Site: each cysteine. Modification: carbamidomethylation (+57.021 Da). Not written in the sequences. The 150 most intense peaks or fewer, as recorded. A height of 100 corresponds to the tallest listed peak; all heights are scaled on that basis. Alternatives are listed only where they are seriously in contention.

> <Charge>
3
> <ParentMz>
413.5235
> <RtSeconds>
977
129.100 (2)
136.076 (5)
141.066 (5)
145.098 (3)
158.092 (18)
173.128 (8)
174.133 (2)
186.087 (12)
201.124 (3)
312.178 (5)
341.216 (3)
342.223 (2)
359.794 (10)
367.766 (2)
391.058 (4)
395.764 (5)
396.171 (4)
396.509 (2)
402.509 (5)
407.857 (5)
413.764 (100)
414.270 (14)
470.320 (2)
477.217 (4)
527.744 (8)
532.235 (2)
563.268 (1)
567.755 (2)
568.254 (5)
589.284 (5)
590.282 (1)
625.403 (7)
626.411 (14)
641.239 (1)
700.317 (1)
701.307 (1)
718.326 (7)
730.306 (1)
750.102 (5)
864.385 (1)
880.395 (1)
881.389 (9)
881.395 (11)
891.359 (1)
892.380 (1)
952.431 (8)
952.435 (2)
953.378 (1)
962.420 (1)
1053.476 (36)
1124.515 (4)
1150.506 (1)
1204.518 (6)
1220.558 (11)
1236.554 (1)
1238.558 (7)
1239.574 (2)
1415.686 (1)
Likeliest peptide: NATAYENYHR 0.99
Monoisotopic mass: 1237.5476 Da | Mass error: +0.9 ppm | Intensity explained: 31% | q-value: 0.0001 | Observed mass: 1237.549 Da | Order not fixed by the main ion series: N7-Y8, H9-R10
Assignments: 312.18 [y2 +HR], 589.28 [y4 +NY], 718.33 [y5 +E], 881.39 [y6 +Y], 952.43 [y7 +A], 1053.48 [y8 +T], 1124.52 [y9 +A], 186.09 [b2 +NA], 700.32 [y5-H2O], 701.31 [y5-NH3], 158.09 [a2], 1238.56 [prec], 136.08 [Imm-Y], 590.28 [y4 M+1]

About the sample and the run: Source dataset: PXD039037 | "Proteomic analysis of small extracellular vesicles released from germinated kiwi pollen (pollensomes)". The sample was prepared from Actinidia chinensis. Recorded for this sample: material: extracellular vesicles from pollen; treatment: germinated pollen; medium: germination medium (10% sucrose, boric acid, calcium nitrate). The proteins were cleaved with trypsin. These spectra were measured on TripleTOF 6600.